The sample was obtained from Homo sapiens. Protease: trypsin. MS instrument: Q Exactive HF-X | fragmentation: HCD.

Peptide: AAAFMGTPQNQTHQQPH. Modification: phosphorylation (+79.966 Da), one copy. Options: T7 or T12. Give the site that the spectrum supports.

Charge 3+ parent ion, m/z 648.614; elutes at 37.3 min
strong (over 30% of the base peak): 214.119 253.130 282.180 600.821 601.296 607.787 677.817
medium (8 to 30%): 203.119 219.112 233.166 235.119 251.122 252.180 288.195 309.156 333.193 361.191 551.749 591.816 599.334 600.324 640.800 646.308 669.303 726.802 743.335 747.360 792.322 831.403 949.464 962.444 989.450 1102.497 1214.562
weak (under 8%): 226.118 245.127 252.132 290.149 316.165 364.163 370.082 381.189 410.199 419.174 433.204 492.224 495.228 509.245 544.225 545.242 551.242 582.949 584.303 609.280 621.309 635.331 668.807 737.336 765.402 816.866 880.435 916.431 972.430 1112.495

The modification must be on T7, not on T12, to fit y8++ at 495.228, y10++ at 607.787 and y10 at 1214.562. The modification is located at T7, i.e. AAAFMGT[Phospho]PQNQTHQQPH.

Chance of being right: 99%
Peak annotations:
b3 214.119
y2-H2O 235.119
y2 253.130
internal AAF 290.149
a4 333.193
b4 361.191
y3-NH3 364.163
internal MGT[Phospho] 370.082
y3 381.189
b5 492.224
y8++ 495.228
y4 509.245
y10++ 607.787
y5 646.308
b13-H3PO4++ 669.303
y12-H3PO4++ 677.817
y12++ 726.802
y13-H3PO4++ 743.335
y6 747.360
y13++ 792.322
y14-H3PO4++ 816.866
y8-NH3 972.430
y8 989.450
y10 1214.562